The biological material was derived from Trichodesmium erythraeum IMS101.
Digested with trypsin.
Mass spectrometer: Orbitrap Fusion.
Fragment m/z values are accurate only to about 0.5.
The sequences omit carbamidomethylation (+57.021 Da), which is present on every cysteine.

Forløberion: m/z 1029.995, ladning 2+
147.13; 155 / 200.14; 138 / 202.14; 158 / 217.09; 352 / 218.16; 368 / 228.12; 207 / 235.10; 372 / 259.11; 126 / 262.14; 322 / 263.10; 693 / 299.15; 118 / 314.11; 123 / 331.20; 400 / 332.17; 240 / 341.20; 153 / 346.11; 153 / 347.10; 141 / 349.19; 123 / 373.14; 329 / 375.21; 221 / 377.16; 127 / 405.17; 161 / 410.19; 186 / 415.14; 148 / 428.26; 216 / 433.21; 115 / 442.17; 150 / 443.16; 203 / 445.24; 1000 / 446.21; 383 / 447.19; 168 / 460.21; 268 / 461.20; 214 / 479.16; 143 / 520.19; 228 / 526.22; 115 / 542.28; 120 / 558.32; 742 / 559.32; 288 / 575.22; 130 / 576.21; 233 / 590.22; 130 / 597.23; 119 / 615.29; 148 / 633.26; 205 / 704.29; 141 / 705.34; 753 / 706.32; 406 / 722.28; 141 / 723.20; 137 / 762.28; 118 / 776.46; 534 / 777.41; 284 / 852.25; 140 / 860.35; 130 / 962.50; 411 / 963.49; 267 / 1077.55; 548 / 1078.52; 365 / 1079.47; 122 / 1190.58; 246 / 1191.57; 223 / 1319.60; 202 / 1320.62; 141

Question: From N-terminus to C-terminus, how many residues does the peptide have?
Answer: It contains 17 residues.

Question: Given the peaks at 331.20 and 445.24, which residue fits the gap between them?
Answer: The step is 114.04; asparagine (N) has residue mass 114.04 and matches it.

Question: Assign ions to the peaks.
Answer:
y1	147.13
y2-H2O	200.14
y2	218.16
a2	235.10
b2	263.10
y3	331.20
b3	410.19
y4-NH3	428.26
y4	445.24
y4 M+1	446.21
y5	558.32
y5 M+1	559.32
y6	705.34
y6 M+1	706.32
b6-H2O	722.28
y7	776.46
y7 M+1	777.41
b7-NH3	852.25
y8	962.50
y8 M+1	963.49
y9	1077.55
y9 M+1	1078.52
y10	1190.58
y10 M+1	1191.57
y11	1319.60
y11 M+1	1320.62

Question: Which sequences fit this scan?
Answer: FDFNSEEIDWAFINLAK 0.99